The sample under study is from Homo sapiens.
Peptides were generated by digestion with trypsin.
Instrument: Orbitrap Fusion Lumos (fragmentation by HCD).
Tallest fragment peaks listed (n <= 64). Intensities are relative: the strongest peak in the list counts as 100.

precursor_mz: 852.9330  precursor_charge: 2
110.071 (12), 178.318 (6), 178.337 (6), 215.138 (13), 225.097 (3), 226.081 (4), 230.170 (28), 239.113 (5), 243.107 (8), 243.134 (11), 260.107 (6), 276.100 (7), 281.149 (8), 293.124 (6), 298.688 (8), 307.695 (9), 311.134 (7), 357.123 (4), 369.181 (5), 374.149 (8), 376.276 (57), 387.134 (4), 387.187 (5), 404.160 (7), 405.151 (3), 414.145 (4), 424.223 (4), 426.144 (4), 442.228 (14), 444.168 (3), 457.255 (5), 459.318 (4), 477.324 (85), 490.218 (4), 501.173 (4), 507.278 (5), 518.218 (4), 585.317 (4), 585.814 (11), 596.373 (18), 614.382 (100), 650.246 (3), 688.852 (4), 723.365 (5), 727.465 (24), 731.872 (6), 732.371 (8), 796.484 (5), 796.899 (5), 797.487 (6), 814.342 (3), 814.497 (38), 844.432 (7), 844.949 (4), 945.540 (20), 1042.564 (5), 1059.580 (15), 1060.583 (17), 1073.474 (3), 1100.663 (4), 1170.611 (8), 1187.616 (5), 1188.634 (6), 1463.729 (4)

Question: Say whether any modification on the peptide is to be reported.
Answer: Yes, it carries a TMT 6/10/11-plex tag on K13.

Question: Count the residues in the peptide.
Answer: Number of residues: 13.

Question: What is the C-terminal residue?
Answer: K = lysine.

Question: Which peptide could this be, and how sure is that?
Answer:
#1 LESGMQNMSIHTK(tmt) [99%]

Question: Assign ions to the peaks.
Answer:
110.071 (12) immonium H, 178.318 (6) ?, 178.337 (6) ?, 215.138 (13) a2, 225.097 (3) ?, 226.081 (4) ?, 230.170 (28) cleaved tag, 239.113 (5) int. HT, 243.107 (8) int. QN, 243.134 (11) b2, 260.107 (6) int. MQ, 276.100 (7) int. SGM, 281.149 (8) ?, 293.124 (6) ?, 298.688 (8) ?, 307.695 (9) ?, 311.134 (7) ?, 357.123 (4) ?, 369.181 (5) b4-H2O, 374.149 (8) int. MQN, 376.276 (57) y1, 387.134 (4) ?, 387.187 (5) b4, 404.160 (7) int. SGMQ, 405.151 (3) ?, 414.145 (4) ?, 424.223 (4) ?, 426.144 (4) ?, 442.228 (14) ?, 444.168 (3) ?, 457.255 (5) ?, 459.318 (4) ?, 477.324 (85) y2, 490.218 (4) ?, 501.173 (4) ?, 507.278 (5) ?, 518.218 (4) ?, 585.317 (4) y8-H2O++, 585.814 (11) y8-NH3++, 596.373 (18) y3-H2O, 614.382 (100) y3, 650.246 (3) ?, 688.852 (4) ?, 723.365 (5) ?, 727.465 (24) y4, 731.872 (6) y11++, 732.371 (8) y11++ iso1, 796.484 (5) y5-H2O, 796.899 (5) ?, 797.487 (6) ?, 814.342 (3) ?, 814.497 (38) y5, 844.432 (7) ?, 844.949 (4) ?, 945.540 (20) y6, 1042.564 (5) y7-NH3, 1059.580 (15) y7, 1060.583 (17) y7 iso1, 1073.474 (3) b10-H2O, 1100.663 (4) ?, 1170.611 (8) y8-NH3, 1187.616 (5) ?, 1188.634 (6) ?, 1463.729 (4) ?

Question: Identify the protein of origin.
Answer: Keratin, type II cytoskeletal 8 (KRT8, P05787), residues 402 to 414.